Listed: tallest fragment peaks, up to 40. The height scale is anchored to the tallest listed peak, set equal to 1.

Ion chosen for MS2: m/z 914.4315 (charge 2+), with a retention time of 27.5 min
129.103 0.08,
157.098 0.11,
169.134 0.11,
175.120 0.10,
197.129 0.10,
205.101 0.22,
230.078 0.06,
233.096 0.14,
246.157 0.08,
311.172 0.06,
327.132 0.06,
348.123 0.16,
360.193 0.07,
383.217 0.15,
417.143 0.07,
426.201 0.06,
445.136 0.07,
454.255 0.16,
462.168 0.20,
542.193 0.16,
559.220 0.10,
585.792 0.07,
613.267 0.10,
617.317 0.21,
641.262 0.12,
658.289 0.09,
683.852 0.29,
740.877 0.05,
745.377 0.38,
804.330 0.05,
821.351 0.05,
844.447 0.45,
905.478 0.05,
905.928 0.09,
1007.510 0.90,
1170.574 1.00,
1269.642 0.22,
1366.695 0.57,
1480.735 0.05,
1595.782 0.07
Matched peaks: 175.120: y1+ +R, 246.157: y2+ +A, 383.217: y3+ +H, 454.255: y4+ +A, 617.317: y5+ +Y, 745.377: y6+ +Q, 844.447: y7+ +V, 1007.510: y8+ +Y, 1170.574: y9+ +Y, 585.792: y9++, 1269.642: y10+ +V, 1366.695: y11+ +P, 683.852: y11++, 1480.735: y12+ +N, 740.877: y12++, 233.096: b2+ +TM, 348.123: b3+ +D, 462.168: b4+ +N, 559.220: b5+ +P, 658.289: b6+ +V, 821.351: b7+ +Y, 445.136: b4-NH3+, 542.193: b5-NH3+, 641.262: b6-NH3+, 804.330: b7-NH3+, 205.101: a2+, 169.134: internal PV-CO, 197.129: internal PV, 230.078: internal DN, 311.172: internal NPV, 327.132: internal DNP, 360.193: internal PVY, 426.201: internal VYY
Candidates, best first:
#1 TMDNPVYYVQYAHAR (99%)
PTMs: none
Chemical formula: C82H118N22O24S
Error: +4.1 ppm
Backbone bonds with an ion: 13 of 14
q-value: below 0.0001
Protein: Arginine--tRNA ligase (argS, Q72CN5)
Position in protein: 421-435
Taxon: Nitratidesulfovibrio vulgaris
Stretches of unproven order: T1-M2

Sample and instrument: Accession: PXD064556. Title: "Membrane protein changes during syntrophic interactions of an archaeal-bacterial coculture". Organisms in this study: Nitratidesulfovibrio vulgaris str. Hildenborough and Methanococcus maripaludis S2. Conditions of this sample: material: whole cells; medium: CCMA medium, anaerobic, 37 °C; time: stationary phase. Digestion protease: trypsin. Fragmentation was carried out by HCD, with Orbitrap Exploris 480 as the instrument.